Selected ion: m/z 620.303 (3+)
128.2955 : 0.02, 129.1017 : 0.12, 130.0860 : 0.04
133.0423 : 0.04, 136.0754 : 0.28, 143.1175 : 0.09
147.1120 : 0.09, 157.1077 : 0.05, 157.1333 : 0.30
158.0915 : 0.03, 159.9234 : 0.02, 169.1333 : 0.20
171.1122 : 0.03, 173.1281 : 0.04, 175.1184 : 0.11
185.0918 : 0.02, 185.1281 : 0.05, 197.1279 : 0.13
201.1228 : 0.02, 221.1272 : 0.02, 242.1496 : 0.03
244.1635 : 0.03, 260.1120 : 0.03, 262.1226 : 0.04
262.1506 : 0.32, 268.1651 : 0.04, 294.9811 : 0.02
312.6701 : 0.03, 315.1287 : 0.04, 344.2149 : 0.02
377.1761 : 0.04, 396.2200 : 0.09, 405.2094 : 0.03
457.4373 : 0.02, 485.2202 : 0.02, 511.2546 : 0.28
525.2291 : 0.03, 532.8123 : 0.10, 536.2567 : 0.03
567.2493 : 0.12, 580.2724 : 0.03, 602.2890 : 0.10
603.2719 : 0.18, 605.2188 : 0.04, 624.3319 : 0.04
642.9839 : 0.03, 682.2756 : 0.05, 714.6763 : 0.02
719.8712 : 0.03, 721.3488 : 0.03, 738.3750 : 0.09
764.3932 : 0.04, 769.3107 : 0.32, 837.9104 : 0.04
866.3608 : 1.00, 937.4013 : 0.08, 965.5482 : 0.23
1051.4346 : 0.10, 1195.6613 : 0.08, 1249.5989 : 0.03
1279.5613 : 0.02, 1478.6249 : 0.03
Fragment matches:
175.1184	y1 +R
262.1506	y2 +S
377.1761	y3 +D
567.2493	y4 +W(+3.99)
682.2756	y5 +D
769.3107	y6 +S
866.3608	y7 +P
937.4013	y8 +A
1051.4346	y9 +N
1279.5613	y11 +DL
185.1281	b2 +AI
157.1077	y1-H2O
158.0915	y1-NH3
157.1333	a2
143.1175	int VA-CO
169.1333	int PV-CO
171.1122	int VA
185.0918	int PS
197.1279	int PV
268.1651	int PVA
315.1287	int AQD
396.2200	int PVAQ
605.2188	int PSDW(+3.99)D
624.3319	int PVAQDL
Possible sequences:
- AIPVAQDLNAPSDW(+3.99)DSR (high, 90%)
PTMs: oxidation to kynurenine on W14 | Theoretical neutral mass: 1857.8857 Da | Intensity explained: 58% | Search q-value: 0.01 | Source protein: Osteopontin (SPP1, P10451) | Precursor neutral mass: 1857.887 Da | Stretches of unproven order: A1-I2, P3-Q6, D7-L8

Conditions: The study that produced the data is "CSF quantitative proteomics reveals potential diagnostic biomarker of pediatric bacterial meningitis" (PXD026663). The material is from Homo sapiens. Sample conditions: material: cerebrospinal fluid. The proteins were cleaved with trypsin. Measurements were performed with Q Exactive as the instrument. Processing: isotope clusters collapsed and converted to charge 1; other peaks left as measured.